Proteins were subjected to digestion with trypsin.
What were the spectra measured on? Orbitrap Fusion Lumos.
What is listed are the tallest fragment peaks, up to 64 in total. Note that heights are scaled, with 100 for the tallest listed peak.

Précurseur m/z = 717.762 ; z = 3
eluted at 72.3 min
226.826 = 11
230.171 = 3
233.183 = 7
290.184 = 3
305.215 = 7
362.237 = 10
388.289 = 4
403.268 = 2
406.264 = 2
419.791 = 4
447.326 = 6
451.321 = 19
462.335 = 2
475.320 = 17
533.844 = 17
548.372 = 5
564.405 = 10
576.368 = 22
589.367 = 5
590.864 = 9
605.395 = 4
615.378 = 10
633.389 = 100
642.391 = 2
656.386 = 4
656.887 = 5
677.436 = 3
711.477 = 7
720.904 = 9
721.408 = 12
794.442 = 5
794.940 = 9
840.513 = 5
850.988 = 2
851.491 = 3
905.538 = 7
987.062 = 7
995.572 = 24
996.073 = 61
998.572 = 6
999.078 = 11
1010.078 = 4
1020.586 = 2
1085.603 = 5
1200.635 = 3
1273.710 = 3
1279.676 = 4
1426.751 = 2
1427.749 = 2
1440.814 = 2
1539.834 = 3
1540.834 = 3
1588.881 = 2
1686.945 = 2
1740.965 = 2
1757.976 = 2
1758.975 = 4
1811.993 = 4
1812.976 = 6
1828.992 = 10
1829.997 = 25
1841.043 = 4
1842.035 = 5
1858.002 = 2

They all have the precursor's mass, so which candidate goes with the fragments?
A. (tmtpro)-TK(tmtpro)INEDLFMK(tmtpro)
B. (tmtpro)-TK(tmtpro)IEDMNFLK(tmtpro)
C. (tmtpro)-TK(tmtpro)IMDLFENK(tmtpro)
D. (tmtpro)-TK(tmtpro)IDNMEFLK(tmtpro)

(tmtpro)-TK(tmtpro)IDNMEFLK(tmtpro) (D). For the b and y ions, the match counts are 5 for A, 10 for B, 5 for C and 15 for D.

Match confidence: 0.99
Fragment annotation:
ion	m/z
y1	451.321
y2	564.405
y3	711.477
y4	840.513
y6	1085.603
y7	1200.635
b1	406.264
b2++	419.791
b4++	533.844
b5++	590.864
b6++	656.386
b7	1440.814
b7++	720.904
b8++	794.442
b9++	850.988
cleaved tag	305.215
b6++ isotope	656.887
b7++ isotope	721.408
b8++ isotope	794.940
b9++ isotope	851.491